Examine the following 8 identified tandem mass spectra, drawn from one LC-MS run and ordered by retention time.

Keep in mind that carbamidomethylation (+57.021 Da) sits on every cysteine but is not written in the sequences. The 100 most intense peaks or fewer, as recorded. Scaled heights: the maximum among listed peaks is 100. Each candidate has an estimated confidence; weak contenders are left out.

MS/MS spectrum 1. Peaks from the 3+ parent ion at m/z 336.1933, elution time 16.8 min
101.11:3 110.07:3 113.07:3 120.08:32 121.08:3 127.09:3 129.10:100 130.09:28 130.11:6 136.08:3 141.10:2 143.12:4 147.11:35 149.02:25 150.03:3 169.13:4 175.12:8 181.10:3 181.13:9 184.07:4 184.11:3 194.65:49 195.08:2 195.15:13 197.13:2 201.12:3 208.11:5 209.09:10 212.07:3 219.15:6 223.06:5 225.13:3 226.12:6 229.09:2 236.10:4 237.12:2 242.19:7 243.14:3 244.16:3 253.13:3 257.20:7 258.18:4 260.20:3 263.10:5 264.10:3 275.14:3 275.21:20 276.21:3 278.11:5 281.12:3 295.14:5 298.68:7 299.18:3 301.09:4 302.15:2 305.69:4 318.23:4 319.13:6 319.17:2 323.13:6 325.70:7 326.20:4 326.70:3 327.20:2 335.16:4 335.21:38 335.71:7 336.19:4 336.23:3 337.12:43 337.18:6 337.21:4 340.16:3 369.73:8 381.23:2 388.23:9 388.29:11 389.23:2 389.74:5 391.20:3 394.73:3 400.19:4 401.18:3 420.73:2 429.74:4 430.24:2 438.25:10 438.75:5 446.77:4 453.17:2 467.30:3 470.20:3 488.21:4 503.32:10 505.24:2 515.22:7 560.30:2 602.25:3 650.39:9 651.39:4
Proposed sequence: NNKFDLKK
How sure: 0.99
Close rivals: nothing close
Cleavages seen: 7 of 7
Protein: Hepatocyte growth factor receptor (MET, P08581)
Protein's organism: Homo sapiens
Identified fragments: 129.10 (y1-H2O), 194.65 (y3++), 147.11 (y1), 120.08 (immonium F), 130.09 (y1-NH3), 275.21 (y2), 195.15 (y3++ isotope), 388.29 (y3), 503.32 (y4), 438.25 (y7-NH3++), 650.39 (y5), 325.70 (y5++), 257.20 (y2-H2O), 130.11 (y1-H2O isotope), 389.74 (y6++), 438.75 (y7-NH3++ isotope), 651.39 (y5 isotope), 446.77 (y7++), 258.18 (y2-NH3), 326.20 (y5++ isotope), 336.19 (prec+++), 101.11 (immonium K), 212.07 (b2-NH3), 276.21 (y2 isotope), 121.08 (immonium F isotope), 340.16 (b3-NH3), 326.70 (y5++ 2nd isotope), 602.25 (b5-NH3), 391.20 (internal KFD), 327.20 (y5++ 3rd isotope), 229.09 (b2), 505.24 (internal NKFD), 381.23 (y6-NH3++)

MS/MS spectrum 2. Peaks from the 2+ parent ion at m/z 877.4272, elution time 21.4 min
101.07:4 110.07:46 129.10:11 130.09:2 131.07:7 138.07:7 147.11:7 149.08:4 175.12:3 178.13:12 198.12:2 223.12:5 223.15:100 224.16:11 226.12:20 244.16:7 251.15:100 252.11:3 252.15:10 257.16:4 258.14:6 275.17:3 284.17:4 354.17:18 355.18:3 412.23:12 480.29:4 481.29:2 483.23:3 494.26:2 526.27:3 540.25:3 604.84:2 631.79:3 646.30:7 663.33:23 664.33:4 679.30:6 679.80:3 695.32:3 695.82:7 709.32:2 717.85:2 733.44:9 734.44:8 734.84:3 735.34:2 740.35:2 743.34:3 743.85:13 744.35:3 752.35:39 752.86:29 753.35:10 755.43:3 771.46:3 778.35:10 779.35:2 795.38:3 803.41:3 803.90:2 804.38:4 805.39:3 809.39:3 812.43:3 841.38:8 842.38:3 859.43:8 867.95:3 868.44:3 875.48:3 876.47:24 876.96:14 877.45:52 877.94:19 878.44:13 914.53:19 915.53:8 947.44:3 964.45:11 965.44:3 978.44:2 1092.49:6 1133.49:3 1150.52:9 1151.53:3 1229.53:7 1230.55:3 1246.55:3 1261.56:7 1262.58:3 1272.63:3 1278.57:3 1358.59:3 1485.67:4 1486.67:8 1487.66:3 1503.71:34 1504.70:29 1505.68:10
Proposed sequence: HLPQQWSVDHNHQK
How sure: 0.99
Close rivals: nothing close
Cleavages seen: 9 of 13
Protein: Exonuclease 3'-5' domain-containing protein 2 (EXD2, Q9NVH0)
Protein's organism: Homo sapiens
Identified fragments: 251.15 (b2), 223.15 (a2), 110.07 (immonium H), 752.35 (y12++), 1503.71 (y12), 752.86 (y12++ isotope), 1504.70 (y12 isotope), 663.33 (y5), 226.12 (internal PQ), 354.17 (internal PQQ), 743.85 (y12-NH3++), 412.23 (y3), 964.45 (y8), 129.10 (y1-H2O), 224.16 (a2 isotope), 252.15 (b2 isotope), 753.35 (y12++ 2nd isotope), 778.35 (y6), 1150.52 (y9), 1486.67 (y12-NH3), 147.11 (y1), 646.30 (y5-NH3), 1261.56 (y10-NH3), 258.14 (y2-NH3), 257.16 (y2-H2O), 664.33 (y5 isotope), 101.07 (immonium Q), 1487.66 (y12-NH3 isotope), 275.17 (y2), 744.35 (y12-NH3++ isotope), 526.27 (y4), 947.44 (y8-NH3), 252.11 (internal HN), 1151.53 (y9 isotope), 1262.58 (y10-NH3 isotope), 355.18 (internal PQQ isotope), 695.32 (y11-NH3++), 198.12 (internal PQ-CO), 740.35 (b12++), 130.09 (y1-NH3), 779.35 (y6 isotope)

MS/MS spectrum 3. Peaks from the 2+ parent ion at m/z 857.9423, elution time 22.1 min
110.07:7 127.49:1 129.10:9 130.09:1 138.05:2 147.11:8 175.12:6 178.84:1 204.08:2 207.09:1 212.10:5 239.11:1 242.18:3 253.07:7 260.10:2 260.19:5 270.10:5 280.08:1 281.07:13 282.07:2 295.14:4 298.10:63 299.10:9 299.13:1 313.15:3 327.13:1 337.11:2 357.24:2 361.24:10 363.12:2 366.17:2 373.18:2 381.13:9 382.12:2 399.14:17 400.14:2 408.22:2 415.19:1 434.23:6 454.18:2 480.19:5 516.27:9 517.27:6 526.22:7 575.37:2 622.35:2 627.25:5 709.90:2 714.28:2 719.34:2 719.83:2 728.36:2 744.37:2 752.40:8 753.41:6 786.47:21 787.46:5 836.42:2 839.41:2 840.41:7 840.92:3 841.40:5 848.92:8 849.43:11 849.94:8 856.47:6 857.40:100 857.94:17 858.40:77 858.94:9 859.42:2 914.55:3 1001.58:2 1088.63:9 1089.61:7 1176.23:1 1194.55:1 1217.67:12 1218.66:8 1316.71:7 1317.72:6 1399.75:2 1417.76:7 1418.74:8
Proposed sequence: CHTVESSKPNTLTLK
How sure: 0.99
Close rivals: nothing close
Cleavages seen: 10 of 14
Protein: Motile sperm domain-containing protein 2 (MOSPD2, Q8NHP6)
Protein's organism: Homo sapiens
Identified fragments: 298.10 (b2), 786.47 (y7), 857.94 (prec++), 399.14 (b3), 1217.67 (y11), 849.43 (prec-NH3++), 361.24 (y3), 299.10 (b2 isotope), 129.10 (y1-H2O), 1088.63 (y10), 381.13 (b3-H2O), 849.94 (prec-NH3++ isotope), 147.11 (y1), 848.92 (prec-H2O++), 1316.71 (y12), 110.07 (immonium H), 1317.72 (y12 isotope), 270.10 (a2), 480.19 (b4-H2O), 212.10 (internal PN), 260.19 (y2), 627.25 (b5), 242.18 (y2-H2O), 400.14 (b3 isotope), 1399.75 (y13-H2O), 1001.58 (y9), 719.83 (b13-NH3++), 719.34 (b13-H2O++), 728.36 (b13++), 714.28 (b6), 575.37 (y5), 280.08 (b2-H2O), 130.09 (y1-NH3), 239.11 (internal HT)

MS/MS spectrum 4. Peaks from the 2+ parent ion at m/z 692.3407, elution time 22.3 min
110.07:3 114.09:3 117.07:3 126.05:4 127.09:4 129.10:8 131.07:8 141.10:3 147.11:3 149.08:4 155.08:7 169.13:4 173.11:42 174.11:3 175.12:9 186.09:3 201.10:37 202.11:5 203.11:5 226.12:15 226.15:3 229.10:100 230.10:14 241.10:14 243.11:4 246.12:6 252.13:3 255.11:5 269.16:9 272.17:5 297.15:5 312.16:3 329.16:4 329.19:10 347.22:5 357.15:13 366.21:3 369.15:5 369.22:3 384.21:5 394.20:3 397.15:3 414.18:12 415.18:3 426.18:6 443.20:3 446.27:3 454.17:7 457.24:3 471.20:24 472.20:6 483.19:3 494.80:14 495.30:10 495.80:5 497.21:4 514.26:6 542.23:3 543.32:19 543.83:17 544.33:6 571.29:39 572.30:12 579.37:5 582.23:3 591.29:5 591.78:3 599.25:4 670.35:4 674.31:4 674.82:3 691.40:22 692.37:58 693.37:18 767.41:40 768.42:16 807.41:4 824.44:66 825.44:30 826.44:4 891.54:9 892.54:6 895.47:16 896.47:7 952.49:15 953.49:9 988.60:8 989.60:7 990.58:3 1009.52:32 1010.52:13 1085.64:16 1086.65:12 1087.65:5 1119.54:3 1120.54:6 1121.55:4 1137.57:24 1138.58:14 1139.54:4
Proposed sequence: (+42.01)-FGQGGAGPVGGQGPR
How sure: 0.99
Close rivals: nothing close
Cleavages seen: 10 of 14
Protein: Splicing factor, proline- and glutamine-rich (SFPQ, P23246)
Protein's organism: Homo sapiens
Identified fragments: 229.10 (b2-H2O), 824.44 (y9), 767.41 (y8), 571.29 (y6), 1009.52 (y12), 825.44 (y9 isotope), 1137.57 (y13), 471.20 (b5-H2O), 895.47 (y10), 768.42 (y8 isotope), 952.49 (y11), 226.12 (internal AGP), 1138.58 (y13 isotope), 230.10 (b2-H2O isotope), 357.15 (b3-H2O), 1010.52 (y12 isotope), 414.18 (b4-H2O), 572.30 (y6 isotope), 329.19 (y3), 175.12 (y1), 953.49 (y11 isotope), 896.47 (y10 isotope), 155.08 (internal GP), 1120.54 (y13-NH3), 472.20 (b5-H2O isotope), 272.17 (y2), 384.21 (y8++), 127.09 (internal GP-CO), 826.44 (y9 2nd isotope), 807.41 (y9-NH3), 1121.55 (y13-NH3 isotope), 599.25 (b7-H2O), 243.11 (internal GQG), 415.18 (b4-H2O isotope), 186.09 (internal GQ), 312.16 (y3-NH3)

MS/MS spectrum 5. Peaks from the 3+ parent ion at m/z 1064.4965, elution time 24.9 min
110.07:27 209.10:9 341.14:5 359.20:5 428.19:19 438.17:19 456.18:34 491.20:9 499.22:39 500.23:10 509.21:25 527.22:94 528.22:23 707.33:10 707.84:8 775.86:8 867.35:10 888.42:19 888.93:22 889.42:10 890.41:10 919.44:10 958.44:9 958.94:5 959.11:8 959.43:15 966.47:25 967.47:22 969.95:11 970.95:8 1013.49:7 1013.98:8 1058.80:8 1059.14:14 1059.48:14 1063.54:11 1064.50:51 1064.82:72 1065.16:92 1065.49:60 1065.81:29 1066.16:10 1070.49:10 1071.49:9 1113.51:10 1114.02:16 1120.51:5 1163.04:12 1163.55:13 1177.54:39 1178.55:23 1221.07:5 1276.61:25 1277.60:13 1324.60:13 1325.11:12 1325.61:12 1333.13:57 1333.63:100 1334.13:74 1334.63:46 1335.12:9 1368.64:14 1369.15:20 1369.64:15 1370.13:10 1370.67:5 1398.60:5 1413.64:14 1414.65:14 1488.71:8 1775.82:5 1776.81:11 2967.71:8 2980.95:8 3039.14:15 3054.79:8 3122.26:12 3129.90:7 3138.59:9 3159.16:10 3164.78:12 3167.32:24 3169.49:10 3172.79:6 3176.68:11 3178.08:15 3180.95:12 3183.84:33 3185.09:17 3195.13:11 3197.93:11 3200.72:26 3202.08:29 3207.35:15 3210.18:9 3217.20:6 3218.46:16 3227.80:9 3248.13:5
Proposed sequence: SGSSHAPQDVSLSYPQHHVGNSSPTSTSPSR
How sure: 0.99
Close rivals: nothing close
Cleavages seen: 13 of 30
Protein: RNA-binding protein 7 (RBM7, Q9Y580)
Protein's organism: Homo sapiens
Identified fragments: 1333.63 (y25++ isotope), 527.22 (b6), 1334.13 (y25++ 2nd isotope), 1333.13 (y25++), 1334.63 (y25++ 3rd isotope), 499.22 (a6), 1177.54 (y12), 456.18 (b5), 110.07 (immonium H), 1276.61 (y13), 509.21 (b6-H2O), 1178.55 (y12 isotope), 528.22 (b6 isotope), 888.93 (y17++ isotope), 1369.15 (y26++ isotope), 428.19 (a5), 438.17 (b5-H2O), 888.42 (y17++), 1114.02 (y21++ isotope), 1369.64 (y26++ 2nd isotope), 1059.48 (prec-NH3+++ 2nd isotope), 1413.64 (y14), 1059.14 (prec-NH3+++ isotope), 1414.65 (y14 isotope), 1368.64 (y26++), 1163.55 (y22++ isotope), 1324.60 (y25-NH3++), 1163.04 (y22++), 1325.61 (y25-NH3++ 2nd isotope), 1325.11 (y25-NH3++ isotope), 969.95 (y18++), 919.44 (y9), 707.33 (y14++), 500.23 (a6 isotope), 1113.51 (y21++), 867.35 (b9), 1370.13 (y26++ 3rd isotope), 958.44 (b18++), 209.10 (internal HA), 775.86 (y15++), 1058.80 (prec-NH3+++), 1120.51 (y11), 341.14 (internal PQD), 1775.82 (y17), 359.20 (y3), 958.94 (b18++ isotope), 1398.60 (b14-H2O)

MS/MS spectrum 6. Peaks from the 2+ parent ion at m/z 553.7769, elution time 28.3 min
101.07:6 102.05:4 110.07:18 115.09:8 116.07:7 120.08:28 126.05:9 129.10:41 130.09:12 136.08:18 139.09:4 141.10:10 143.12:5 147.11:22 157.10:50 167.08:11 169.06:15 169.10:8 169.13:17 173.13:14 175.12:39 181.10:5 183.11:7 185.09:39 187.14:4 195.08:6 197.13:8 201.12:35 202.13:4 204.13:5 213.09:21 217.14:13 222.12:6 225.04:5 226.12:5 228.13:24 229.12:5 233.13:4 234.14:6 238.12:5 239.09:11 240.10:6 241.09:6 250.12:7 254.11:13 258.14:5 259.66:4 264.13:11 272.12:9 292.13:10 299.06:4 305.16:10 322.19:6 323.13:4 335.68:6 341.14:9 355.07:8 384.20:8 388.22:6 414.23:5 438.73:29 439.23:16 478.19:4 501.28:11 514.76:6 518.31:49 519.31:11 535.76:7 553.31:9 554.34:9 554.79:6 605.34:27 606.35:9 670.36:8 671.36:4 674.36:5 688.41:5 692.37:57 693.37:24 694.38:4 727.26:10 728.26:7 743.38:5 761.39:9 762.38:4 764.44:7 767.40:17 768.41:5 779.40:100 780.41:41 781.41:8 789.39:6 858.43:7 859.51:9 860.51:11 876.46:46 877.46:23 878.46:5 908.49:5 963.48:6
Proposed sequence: (+42.01)-TSPSSSPVFR
How sure: 0.99
Close rivals: nothing close
Cleavages seen: 8 of 9
Protein: Transient receptor potential cation channel subfamily V member 2 (TRPV2, Q9Y5S1)
Protein's organism: Homo sapiens
Identified fragments: 779.40 (y7), 692.37 (y6), 518.31 (y4), 876.46 (y8), 780.41 (y7 isotope), 175.12 (y1), 438.73 (y8++), 120.08 (immonium F), 605.34 (y5), 693.37 (y6 isotope), 877.46 (y8 isotope), 213.09 (b2-H2O), 439.23 (y8++ isotope), 254.11 (internal SPS-H2O), 501.28 (y4-NH3), 519.31 (y4 isotope), 305.16 (y2-NH3), 761.39 (y7-H2O), 606.35 (y5 isotope), 272.12 (internal SPS), 781.41 (y7 2nd isotope), 116.07 (a1), 322.19 (y2), 963.48 (y9), 674.36 (y6-H2O), 878.46 (y8 2nd isotope), 762.38 (y7-NH3), 694.38 (y6 2nd isotope)

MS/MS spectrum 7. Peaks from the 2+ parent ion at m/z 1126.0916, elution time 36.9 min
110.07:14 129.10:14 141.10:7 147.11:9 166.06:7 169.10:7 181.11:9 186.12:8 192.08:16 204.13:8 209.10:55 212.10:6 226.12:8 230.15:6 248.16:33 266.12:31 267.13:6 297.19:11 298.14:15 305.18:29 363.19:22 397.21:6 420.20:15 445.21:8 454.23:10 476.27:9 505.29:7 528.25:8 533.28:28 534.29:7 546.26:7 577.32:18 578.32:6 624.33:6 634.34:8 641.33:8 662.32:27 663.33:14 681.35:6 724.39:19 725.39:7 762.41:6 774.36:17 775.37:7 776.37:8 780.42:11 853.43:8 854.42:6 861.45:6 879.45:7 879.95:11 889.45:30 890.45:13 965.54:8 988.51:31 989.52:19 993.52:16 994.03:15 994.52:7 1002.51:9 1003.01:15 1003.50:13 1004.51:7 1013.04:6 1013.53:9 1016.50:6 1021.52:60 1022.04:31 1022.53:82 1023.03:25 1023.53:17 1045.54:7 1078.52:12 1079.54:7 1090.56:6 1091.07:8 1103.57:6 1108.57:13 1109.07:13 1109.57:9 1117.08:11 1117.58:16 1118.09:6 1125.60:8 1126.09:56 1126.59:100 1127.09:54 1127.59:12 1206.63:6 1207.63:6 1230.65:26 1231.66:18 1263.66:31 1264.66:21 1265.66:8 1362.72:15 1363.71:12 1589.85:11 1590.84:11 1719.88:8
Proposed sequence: AHGPGLEGGLVGKPAEFTIDTKG
How sure: 0.99
Close rivals: nothing close
Cleavages seen: 14 of 22
Protein: Filamin-B (FLNB, O75369)
Protein's organism: Homo sapiens
Identified fragments: 1126.59 (prec++ isotope), 1126.09 (prec++), 209.10 (b2), 1127.09 (prec++ 2nd isotope), 1022.04 (y21++), 988.51 (b11), 266.12 (b3), 1263.66 (y12), 889.45 (b10), 305.18 (y3), 533.28 (b6), 662.32 (b7), 1264.66 (y12 isotope), 989.52 (b11 isotope), 1117.58 (prec-NH3++), 993.52 (y20++), 994.03 (y20++ isotope), 298.14 (internal PAE), 420.20 (b5), 1362.72 (y13), 110.07 (immonium H), 890.45 (b10 isotope), 1127.59 (prec++ 3rd isotope), 1078.52 (y10), 1363.71 (y13 isotope), 297.19 (internal KPA), 1589.85 (y16), 1590.84 (y16 isotope), 1117.08 (prec-H2O++), 454.23 (internal PGLEG), 181.11 (a2), 1013.53 (y21-NH3++), 445.21 (internal PAEF), 776.37 (b9), 186.12 (y2-H2O), 1091.07 (y22++ isotope), 1265.66 (y12 2nd isotope), 634.34 (y6), 204.13 (y2), 169.10 (internal PA), 1045.54 (b12), 546.26 (internal PAEFT), 994.52 (y20++ 2nd isotope), 141.10 (internal PA-CO), 534.29 (b6 isotope), 505.29 (a6), 861.45 (a10), 1013.04 (y21-H2O++), 1090.56 (y22++), 1207.63 (y11 isotope), 397.21 (internal PGLE), 1206.63 (y11), 267.13 (b3 isotope), 212.10 (internal GPG), 230.15 (internal TK)

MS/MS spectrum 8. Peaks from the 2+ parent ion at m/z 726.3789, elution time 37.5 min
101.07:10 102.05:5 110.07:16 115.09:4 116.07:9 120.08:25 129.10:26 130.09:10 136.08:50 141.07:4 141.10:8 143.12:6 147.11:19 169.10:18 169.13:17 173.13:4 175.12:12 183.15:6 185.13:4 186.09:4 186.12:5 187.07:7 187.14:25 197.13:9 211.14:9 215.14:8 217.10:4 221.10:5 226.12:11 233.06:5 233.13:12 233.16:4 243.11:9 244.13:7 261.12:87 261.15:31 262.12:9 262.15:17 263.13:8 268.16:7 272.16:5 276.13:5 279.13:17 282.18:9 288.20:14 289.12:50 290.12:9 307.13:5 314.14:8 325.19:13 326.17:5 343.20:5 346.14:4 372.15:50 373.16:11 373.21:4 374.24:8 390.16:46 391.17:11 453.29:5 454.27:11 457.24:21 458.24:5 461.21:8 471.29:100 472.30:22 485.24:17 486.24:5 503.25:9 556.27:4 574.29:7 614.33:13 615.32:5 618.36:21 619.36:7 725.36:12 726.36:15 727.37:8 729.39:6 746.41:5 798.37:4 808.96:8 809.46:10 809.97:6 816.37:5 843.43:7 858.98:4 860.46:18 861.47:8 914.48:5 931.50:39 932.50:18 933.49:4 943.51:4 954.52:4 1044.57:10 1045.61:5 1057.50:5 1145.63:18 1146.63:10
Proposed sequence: (+42.01)-TYTIANQFPLNK
How sure: 0.99
Close rivals: nothing close
Cleavages seen: 10 of 11
Protein: Phenylalanine--tRNA ligase beta subunit (FARSB, Q9NSD9)
Protein's organism: Homo sapiens
Identified fragments: 471.29 (y4), 289.12 (b2-H2O), 136.08 (immonium Y), 390.16 (b3-H2O), 931.50 (y8), 261.15 (y2), 129.10 (y1-H2O), 187.14 (internal TI-CO), 120.08 (immonium F), 472.30 (y4 isotope), 618.36 (y5), 147.11 (y1), 1145.63 (y10), 932.50 (y8 isotope), 860.46 (y7), 279.13 (a2), 325.19 (internal PLN), 454.27 (y4-NH3), 391.17 (b3-H2O isotope), 1146.63 (y10 isotope), 101.07 (immonium Q), 1044.57 (y9), 130.09 (y1-NH3), 211.14 (internal PL), 503.25 (b4-H2O), 243.11 (internal NQ), 116.07 (a1), 197.13 (internal TI-H2O), 290.12 (b2-H2O isotope), 461.21 (internal ANQF), 861.47 (y7 isotope), 374.24 (y3), 215.14 (internal TI), 314.14 (internal ANQ), 574.29 (b5-H2O), 244.13 (y2-NH3), 619.36 (y5 isotope), 843.43 (y7-NH3), 183.15 (internal PL-CO), 729.39 (y6-NH3), 307.13 (b2), 276.13 (internal QF), 914.48 (y8-NH3), 746.41 (y6), 185.13 (internal IA), 186.09 (internal AN)

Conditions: Organism(s): Homo sapiens. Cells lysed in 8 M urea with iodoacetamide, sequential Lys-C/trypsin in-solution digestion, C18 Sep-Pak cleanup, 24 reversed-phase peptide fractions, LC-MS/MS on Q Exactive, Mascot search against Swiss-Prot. Sample details: run type: fraction series; strain: MHCC97H; material: cells; health: hepatocellular carcinoma; method: Q Exactive, data-dependent LC-MS/MS. Method used for fragmentation: HCD.